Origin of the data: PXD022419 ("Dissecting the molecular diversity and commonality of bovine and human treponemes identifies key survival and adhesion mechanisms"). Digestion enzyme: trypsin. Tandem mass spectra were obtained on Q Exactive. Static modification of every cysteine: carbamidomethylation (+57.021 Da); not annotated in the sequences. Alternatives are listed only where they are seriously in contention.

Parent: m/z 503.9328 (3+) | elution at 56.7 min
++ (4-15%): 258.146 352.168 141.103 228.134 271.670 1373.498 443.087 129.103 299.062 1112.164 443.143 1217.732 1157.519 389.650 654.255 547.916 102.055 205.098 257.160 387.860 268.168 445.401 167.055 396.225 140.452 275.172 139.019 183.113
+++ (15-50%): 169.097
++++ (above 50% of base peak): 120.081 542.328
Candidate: FGFIGGM[Oxidation]EIPAVQK, 90%
PTMs: oxidation on M7 | Elemental formula: C70H108N16O19S | Explained intensity: 73% | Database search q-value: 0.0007 | Precursor neutral mass: 1508.777 Da
Peak labels: 120.081: imm F; 542.328: y5+; 169.097: int PA; 258.146: y2-NH3+; 352.168: b3+; 141.103: int PA-CO; 228.134: int VQ; 271.670: y5++; 129.103: y1-H2O+; 102.055: imm E; 205.098: b2+; 257.160: y2-H2O+; 268.168: int PAV; 396.225: int PAVQ; 275.172: y2+